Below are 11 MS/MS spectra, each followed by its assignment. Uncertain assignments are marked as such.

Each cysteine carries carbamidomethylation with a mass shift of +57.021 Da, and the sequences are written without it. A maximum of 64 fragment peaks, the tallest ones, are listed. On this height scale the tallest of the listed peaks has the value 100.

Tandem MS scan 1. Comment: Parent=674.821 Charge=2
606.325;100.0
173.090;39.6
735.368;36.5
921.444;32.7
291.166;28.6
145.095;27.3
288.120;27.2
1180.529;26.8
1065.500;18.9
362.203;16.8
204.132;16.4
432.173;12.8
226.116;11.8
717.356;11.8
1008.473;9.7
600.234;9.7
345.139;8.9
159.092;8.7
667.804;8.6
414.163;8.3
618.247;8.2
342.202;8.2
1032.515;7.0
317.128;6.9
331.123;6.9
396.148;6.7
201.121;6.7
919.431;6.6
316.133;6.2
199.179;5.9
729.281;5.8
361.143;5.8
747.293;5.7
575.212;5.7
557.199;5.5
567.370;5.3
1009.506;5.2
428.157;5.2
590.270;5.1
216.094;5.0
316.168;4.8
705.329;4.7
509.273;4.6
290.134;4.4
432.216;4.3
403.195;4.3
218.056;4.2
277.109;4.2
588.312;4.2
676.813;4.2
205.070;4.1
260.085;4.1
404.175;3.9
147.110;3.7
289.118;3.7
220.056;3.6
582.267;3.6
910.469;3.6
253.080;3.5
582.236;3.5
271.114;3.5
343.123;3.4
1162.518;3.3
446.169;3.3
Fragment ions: y1+ +K 147.110; y5+ 432.216; y7+ +CL 705.329; y9+ +DV 919.431; y10+ +L 1032.515; b2+ +GC 218.056; b3+ +V 317.128
Rank 1: GCVLDVCLGGGNK (fairly high)
Modifications: only the fixed ones | Calculated mass: 1347.6275 Da | Matched intensity: 6%

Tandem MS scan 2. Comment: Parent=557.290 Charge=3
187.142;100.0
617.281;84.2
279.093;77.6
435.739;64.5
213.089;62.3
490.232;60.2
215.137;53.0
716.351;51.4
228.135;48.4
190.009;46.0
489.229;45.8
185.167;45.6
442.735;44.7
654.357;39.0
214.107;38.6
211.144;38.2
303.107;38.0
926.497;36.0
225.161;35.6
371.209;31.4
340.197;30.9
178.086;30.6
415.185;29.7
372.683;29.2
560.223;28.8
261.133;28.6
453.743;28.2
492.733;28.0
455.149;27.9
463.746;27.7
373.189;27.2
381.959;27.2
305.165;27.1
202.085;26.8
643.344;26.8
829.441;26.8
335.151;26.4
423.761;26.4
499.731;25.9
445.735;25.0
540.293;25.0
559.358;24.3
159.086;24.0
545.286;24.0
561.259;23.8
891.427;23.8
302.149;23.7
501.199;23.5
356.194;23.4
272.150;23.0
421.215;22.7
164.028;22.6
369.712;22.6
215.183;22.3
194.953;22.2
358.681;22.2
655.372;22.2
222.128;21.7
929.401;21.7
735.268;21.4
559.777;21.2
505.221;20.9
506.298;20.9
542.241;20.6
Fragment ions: y2+ +CR 335.151; y4+ +GP 489.229; y5+ +Q 617.281; y6+ +V 716.351; y6++ 358.681; y7+ +I 829.441; y8+ +P 926.497; y8++ 463.746; b2+ +TI 215.137; a2+ 187.142
Rank 1: TIAACNLPIVQGPCR (high)
Modifications: only the fixed ones | Calculated mass: 1668.8440 Da | Matched intensity: 22%

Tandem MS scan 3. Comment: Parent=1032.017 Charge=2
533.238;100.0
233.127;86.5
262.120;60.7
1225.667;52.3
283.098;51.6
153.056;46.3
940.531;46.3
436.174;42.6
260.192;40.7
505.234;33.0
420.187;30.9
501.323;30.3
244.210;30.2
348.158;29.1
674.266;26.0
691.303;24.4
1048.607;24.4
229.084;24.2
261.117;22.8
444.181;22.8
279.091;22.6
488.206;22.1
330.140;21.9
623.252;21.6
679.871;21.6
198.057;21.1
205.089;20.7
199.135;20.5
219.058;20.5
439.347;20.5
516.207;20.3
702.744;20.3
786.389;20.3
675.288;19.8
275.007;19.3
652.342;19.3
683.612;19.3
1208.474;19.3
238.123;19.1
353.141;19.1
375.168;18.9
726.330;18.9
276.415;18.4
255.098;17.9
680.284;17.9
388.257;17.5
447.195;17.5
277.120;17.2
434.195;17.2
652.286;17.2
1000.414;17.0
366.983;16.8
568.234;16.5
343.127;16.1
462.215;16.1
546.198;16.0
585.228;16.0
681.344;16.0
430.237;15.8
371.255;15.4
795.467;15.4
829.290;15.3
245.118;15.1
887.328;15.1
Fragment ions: y2+ +LK 260.192; y3+ +Q 388.257; y8+ 940.531; y11+ +PST 1225.667; b7+ 691.303; b3-H2O+ 238.123; b5-H2O+ 488.206; b7-NH3+ 674.266
Rank 1: ASPYSNAFPSTPVNELQLK (fairly high)
Modifications: none | Calculated mass: 2062.0371 Da | Matched intensity: 15%

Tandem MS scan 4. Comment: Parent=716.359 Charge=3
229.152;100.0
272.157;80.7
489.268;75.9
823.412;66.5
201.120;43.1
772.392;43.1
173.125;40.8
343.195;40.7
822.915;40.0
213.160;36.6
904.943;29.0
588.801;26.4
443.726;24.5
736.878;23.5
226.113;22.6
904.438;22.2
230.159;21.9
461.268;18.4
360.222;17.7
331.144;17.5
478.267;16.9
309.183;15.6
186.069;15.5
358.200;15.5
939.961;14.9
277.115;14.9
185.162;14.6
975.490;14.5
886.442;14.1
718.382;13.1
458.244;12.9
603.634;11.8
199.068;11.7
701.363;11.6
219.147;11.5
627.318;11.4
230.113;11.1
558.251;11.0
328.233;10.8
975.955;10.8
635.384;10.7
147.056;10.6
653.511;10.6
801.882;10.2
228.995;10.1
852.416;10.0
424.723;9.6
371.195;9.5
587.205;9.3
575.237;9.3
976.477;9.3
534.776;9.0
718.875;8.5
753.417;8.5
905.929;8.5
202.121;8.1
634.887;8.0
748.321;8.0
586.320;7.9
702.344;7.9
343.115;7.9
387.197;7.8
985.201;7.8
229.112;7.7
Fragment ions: y4+ 461.268; y7+ +NYN 852.416; y10++ +PQV 588.801; b7+ 753.417
Rank 1: QNGVLLQMSPQVNYNSNLK (low)

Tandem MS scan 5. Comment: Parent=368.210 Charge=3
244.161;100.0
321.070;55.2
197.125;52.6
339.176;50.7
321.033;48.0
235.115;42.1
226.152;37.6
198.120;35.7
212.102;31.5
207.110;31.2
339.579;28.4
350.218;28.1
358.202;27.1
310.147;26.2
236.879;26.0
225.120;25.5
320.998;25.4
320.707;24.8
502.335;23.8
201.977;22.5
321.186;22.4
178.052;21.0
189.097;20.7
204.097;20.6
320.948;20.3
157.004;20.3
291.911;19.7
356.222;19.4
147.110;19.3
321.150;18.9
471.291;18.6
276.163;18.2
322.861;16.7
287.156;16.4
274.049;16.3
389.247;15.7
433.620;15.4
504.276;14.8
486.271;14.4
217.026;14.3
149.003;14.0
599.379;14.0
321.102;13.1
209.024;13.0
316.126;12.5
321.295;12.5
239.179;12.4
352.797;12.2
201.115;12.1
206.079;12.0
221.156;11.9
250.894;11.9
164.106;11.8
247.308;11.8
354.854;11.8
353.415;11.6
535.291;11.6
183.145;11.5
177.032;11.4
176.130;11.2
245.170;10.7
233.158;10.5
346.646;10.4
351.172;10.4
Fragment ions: y2+ +PK 244.161; y3+ +N 358.202; y4+ +L 471.291; y5+ +K 599.379; b2-NH3+ 225.120
Rank 1: QLDFKLNPK (fairly high)
Modifications: none | Calculated mass: 1101.6182 Da | Matched intensity: 13%

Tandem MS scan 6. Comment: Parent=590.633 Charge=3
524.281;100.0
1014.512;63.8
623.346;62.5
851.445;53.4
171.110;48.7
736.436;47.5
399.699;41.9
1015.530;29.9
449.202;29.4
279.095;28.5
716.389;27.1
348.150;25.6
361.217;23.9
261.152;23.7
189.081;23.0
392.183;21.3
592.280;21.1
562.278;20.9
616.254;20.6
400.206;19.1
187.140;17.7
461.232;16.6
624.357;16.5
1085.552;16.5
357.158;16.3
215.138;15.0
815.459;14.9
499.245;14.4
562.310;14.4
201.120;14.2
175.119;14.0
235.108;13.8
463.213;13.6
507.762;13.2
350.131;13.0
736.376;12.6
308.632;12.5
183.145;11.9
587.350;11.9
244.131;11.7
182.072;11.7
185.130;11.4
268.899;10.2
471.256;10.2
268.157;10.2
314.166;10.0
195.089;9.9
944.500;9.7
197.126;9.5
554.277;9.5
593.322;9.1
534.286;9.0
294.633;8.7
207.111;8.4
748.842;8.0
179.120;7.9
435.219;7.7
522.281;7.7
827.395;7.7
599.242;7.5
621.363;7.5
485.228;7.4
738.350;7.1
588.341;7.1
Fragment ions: y2+ +NK 261.152; y5+ +VQV 587.350; y6+ +E 716.389; y7+ +V 815.459; y8+ +E 944.500; b2+ +TV 201.120; b5+ +HMM[+15.9949] 616.254; b5++ 308.632; b6++ +P 357.158; b10++ 592.280; y2-NH3+ 244.131; y4-NH3+ 471.256; b6-H2O++ 348.150
Rank 1: TVHMM[+15.9949]PIEVEVQVNK (medium); TVHM[+15.9949]MPIEVEVQVNK (very low)

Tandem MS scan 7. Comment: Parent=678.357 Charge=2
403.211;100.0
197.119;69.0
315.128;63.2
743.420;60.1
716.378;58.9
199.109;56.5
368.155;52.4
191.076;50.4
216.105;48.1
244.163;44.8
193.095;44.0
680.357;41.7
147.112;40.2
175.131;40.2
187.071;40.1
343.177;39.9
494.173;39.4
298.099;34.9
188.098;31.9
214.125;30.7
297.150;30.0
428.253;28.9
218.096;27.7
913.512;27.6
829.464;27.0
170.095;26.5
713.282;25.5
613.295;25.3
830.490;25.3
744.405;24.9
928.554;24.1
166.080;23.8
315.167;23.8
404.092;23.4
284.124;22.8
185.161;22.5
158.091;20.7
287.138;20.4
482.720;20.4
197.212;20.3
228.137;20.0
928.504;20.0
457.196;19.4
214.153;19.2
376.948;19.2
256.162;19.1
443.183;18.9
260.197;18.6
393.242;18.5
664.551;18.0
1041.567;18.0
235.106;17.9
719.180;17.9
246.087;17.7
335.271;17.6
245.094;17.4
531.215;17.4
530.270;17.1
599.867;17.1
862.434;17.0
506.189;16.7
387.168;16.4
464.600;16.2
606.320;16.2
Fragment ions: y3+ +PMR 403.211; y7+ 743.420; y9+ +GI 913.512; y10+ +Q 1041.567; b3+ +NAE 315.128; b4+ +Q 443.183; b6+ +GI 613.295; b3-NH3+ 298.099; a2+ 158.091; a3+ 287.138
Rank 1: NAEQGIGGIIPMR (fairly high)
Modifications: none | Calculated mass: 1354.7027 Da | Matched intensity: 20%

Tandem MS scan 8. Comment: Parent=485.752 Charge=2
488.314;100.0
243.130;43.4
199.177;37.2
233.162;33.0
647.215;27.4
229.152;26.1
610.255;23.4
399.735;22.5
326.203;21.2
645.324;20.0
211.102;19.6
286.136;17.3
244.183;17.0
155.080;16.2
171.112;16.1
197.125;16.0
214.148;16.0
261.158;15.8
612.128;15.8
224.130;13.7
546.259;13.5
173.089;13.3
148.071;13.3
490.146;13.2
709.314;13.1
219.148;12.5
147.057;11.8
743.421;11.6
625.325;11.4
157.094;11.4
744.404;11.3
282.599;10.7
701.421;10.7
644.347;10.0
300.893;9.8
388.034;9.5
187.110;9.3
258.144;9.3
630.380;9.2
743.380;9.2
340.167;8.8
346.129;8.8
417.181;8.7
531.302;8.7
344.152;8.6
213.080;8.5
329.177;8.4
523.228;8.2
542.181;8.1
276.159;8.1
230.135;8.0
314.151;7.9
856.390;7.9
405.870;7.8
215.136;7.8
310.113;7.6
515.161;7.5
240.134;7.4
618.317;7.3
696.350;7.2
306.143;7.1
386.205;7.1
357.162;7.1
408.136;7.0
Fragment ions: y4++ 240.134; b3+ +VTQ 329.177; y2-NH3+ 187.110
Rank 1: VTQYKM[+15.9949]GK (fairly high)
Modifications: oxidation on M6 | Calculated mass: 969.4954 Da | Matched intensity: 3%

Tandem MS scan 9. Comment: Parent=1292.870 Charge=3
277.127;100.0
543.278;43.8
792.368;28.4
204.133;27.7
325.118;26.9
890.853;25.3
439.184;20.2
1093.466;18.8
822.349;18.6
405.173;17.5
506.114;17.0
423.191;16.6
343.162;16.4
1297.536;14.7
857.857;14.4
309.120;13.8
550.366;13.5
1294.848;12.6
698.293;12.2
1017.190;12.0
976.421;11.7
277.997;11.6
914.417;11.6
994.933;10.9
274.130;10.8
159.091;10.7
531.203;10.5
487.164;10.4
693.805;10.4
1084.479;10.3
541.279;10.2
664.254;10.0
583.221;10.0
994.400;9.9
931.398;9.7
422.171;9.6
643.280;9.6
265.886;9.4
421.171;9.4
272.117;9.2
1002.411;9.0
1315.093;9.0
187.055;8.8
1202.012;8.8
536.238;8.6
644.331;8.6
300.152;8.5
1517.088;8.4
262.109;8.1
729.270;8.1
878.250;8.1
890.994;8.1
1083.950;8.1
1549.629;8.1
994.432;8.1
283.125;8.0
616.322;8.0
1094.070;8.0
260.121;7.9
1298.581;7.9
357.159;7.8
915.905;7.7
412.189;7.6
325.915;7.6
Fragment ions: nothing assigned
Rank 1: unidentified

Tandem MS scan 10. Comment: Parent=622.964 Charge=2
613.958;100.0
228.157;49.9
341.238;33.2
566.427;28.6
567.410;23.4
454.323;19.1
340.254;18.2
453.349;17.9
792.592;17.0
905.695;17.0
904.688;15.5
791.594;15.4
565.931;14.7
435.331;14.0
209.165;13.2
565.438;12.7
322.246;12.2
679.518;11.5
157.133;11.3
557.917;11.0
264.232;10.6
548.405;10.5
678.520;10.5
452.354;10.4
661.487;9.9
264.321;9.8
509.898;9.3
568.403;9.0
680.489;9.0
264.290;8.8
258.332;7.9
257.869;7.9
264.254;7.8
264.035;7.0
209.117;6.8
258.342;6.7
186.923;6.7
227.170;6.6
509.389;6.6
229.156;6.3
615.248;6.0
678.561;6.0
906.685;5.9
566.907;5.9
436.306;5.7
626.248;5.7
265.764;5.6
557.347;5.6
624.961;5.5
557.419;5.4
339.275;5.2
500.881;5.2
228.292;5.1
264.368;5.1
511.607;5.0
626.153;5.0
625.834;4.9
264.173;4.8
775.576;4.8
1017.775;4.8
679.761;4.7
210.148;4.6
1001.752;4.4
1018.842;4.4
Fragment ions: nothing assigned
Rank 1: no peptide assigned

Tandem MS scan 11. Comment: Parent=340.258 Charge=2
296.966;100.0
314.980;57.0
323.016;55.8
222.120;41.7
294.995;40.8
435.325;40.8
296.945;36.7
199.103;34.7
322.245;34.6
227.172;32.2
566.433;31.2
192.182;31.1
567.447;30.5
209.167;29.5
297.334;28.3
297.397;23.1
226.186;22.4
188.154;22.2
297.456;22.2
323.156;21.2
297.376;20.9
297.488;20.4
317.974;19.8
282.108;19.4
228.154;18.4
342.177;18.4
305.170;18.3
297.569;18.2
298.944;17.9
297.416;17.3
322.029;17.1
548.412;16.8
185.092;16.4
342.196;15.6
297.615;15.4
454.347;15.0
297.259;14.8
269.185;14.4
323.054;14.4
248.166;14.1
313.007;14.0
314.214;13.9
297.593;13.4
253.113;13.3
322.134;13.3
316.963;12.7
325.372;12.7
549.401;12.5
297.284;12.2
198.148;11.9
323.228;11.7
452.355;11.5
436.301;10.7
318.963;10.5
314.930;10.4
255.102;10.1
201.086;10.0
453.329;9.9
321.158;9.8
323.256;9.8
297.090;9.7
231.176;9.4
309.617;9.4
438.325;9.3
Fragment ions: nothing assigned
Rank 1: no peptide assigned

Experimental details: Digestion protease: trypsin.